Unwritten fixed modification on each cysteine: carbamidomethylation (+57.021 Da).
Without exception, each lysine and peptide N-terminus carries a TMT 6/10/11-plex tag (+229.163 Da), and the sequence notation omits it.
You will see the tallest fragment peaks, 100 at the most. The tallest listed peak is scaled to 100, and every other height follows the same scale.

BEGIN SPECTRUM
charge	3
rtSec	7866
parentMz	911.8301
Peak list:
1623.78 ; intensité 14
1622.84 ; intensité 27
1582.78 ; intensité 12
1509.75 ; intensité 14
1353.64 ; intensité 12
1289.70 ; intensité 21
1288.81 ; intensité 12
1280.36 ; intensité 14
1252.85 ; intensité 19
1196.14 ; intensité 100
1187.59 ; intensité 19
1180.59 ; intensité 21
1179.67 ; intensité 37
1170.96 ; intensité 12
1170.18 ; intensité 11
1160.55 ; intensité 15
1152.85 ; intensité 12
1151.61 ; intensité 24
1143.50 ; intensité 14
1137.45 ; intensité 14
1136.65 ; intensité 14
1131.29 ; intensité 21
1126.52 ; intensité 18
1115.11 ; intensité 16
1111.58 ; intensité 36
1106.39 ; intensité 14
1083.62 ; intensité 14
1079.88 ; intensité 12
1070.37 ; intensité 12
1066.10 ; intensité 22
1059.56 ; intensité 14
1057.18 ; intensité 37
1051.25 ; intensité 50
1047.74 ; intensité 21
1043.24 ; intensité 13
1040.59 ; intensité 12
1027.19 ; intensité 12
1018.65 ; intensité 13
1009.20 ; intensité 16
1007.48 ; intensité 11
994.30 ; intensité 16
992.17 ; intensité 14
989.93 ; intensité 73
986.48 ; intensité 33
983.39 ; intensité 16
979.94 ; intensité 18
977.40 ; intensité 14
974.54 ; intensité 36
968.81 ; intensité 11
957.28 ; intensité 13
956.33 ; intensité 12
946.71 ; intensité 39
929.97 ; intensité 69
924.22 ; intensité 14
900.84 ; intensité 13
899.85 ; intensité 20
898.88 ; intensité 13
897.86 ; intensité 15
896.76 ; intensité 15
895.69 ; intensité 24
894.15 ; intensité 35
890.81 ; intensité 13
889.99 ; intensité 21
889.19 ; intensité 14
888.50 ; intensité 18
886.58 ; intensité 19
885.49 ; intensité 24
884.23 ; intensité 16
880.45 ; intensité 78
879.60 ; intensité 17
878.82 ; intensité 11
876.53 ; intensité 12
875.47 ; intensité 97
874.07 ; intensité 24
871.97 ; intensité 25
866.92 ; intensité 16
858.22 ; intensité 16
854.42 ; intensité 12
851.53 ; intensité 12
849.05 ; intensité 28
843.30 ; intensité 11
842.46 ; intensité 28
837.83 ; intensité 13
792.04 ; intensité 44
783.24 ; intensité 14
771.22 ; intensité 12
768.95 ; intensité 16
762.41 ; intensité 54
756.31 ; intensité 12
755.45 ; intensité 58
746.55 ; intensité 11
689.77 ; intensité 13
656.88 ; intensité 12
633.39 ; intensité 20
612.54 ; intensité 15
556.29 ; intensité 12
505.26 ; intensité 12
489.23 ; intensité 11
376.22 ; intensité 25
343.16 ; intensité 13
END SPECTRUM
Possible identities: {"LPISDSPPDTQEIHVIEQEK": 0.99}
Modified residues: only the fixed ones
Calculated monoisotopic mass: 2732.4638 Da
Error: +1.7 ppm
Explained intensity: 50%
Bonds covered: 15 of 19
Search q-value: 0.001
Source protein: Protein ELYS (AHCTF1, Q8WYP5)
Order not fixed by the main ion series: P2-S4, P8-D9, T10-Q11
Peak identities:
- 376.22: y1
- 505.26: y2
- 633.39: y3
- 762.41: y4
- 875.47: y5
- 974.54: y6
- 1111.58: y7
- 556.29: y7^2+
- 1353.64: y9
- 1582.78: y11
- 792.04: y11^2+
- 897.86: y13^2+
- 946.71: y14^2+
- 989.93: y15^2+
- 1047.74: y16^2+
- 1196.14: y19^2+
- 343.16: b1
- 842.46: b6
- 1151.61: b9
- 1509.75: b12
- 1622.84: b13
- 880.45: b14^2+
- 929.97: b15^2+
- 986.48: b16^2+
- 1051.25: b17^2+
- 1115.11: b18^2+
- 1179.67: b19^2+
- 746.55: b12-18^2+
- 755.45: b5 or b12^2+
- 843.30: b6 M+1
- 876.53: y5 M+1
- 1623.78: b13 M+1

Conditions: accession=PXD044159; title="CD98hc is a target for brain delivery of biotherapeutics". The sample material stems from Homo sapiens. Protease: trypsin. Fragmentation: CID; instrument: Orbitrap Fusion. Fragment m/z values are accurate only to about 0.5.